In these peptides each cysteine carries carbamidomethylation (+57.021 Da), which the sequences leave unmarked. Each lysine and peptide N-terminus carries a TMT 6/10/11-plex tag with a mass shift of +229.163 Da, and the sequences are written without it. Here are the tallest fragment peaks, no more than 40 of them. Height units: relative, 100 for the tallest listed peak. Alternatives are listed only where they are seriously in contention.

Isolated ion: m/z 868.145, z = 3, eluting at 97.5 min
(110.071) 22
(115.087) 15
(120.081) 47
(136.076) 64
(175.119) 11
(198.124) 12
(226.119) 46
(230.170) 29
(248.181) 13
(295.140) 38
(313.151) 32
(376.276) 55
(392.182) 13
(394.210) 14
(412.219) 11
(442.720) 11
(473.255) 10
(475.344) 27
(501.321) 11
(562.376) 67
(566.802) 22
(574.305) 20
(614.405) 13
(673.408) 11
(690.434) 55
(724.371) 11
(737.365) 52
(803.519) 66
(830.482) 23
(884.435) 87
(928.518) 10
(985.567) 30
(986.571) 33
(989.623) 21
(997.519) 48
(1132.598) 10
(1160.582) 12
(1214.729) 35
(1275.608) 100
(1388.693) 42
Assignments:
- imm F, 120.081
- imm Y, 136.076
- int(PQ-CO), 198.124
- int(PQ), 226.119
- whole tag, 230.170
- int(PQS-H2O), 295.140
- int(PQS), 313.151
- y1, 376.276
- int(LYD), 392.182
- int(PQSV), 412.219
- b2, 473.255
- y2, 475.344
- y3, 562.376
- b3, 574.305
- y4-NH3, 673.408
- y4, 690.434
- b4, 737.365
- y5, 803.519
- b5, 884.435
- y7, 989.623
- b6, 997.519
- a7, 1132.598
- b7, 1160.582
- y9, 1214.729
- b8, 1275.608
- b9, 1388.693
Interpretation: DQTYFLYDLPQSVLQSVK (99%)
Elemental formula: C115[13C]8H190N24[15N]2O35
Backbone bonds with an ion: 14 of 17
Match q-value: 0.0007
Protein: tRNA-specific 2-thiouridylase MnmA (mnmA, Q31N30)
Protein's organism: Synechococcus elongatus

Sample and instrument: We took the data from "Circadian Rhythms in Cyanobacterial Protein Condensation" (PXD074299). Sample organism: Synechococcus elongatus PCC 7942 = FACHB-805. The study asks how the circadian clock controls glycogen metabolism in the cyanobacterium Synechococcus elongatus PCC 7942, focusing on rhythmic condensation of glycogen synthase GlgA. Cells collected at dawn and dusk were separated into insoluble pellet and soluble supernatant fractions, and their proteomes were compared by TMT-labelled quantitative proteomics. Experimental condition: strain: PCC 7942; time: dawn; extract: soluble supernatant fraction. Protease for the digest: trypsin. Mass spectrometer Orbitrap Fusion Lumos, fragmentation HCD.